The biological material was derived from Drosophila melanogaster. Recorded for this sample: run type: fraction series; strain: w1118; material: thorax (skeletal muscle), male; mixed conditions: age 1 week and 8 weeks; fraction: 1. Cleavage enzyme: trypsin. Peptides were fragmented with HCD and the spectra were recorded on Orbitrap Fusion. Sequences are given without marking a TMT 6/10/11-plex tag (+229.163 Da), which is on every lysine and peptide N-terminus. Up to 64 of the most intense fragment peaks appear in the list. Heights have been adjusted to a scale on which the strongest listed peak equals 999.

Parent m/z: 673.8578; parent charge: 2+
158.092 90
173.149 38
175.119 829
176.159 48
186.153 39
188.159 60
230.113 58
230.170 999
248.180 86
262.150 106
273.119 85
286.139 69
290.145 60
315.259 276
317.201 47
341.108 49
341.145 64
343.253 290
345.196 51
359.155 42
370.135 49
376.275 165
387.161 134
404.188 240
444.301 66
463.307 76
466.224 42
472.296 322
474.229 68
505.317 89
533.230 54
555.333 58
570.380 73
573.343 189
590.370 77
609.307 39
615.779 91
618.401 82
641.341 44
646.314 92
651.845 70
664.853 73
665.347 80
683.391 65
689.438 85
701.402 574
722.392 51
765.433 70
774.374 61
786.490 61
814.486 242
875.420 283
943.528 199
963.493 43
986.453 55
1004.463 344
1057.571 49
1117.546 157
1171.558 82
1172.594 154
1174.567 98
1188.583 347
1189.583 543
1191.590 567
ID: IETQLENDR
Probability correct: 0.99
PTMs: only the fixed ones
Molecular formula: C53[13C]4H96N15[15N]O21
Calculated monoisotopic mass: 1345.7040 Da
Bonds covered: 8 of 8
Fragment matches:
158.092: y1-NH3
175.119: y1
230.113: TQ internal
230.170: cleaved tag
273.119: y2-NH3
290.145: y2
315.259: a1
341.145: ETQ-H2O internal
343.253: b1
359.155: ETQ internal
387.161: y3-NH3
404.188: y3
444.301: a2
472.296: b2
533.230: y4
555.333: b3-H2O
573.343: b3
646.314: y5
664.853: parent-H2O++
665.347: parent-NH3++
683.391: b4-H2O
701.402: b4
774.374: y6
786.490: a5
814.486: b5
875.420: y7
943.528: b6
986.453: y8-H2O
1004.463: y8
1057.571: b7
1172.594: b8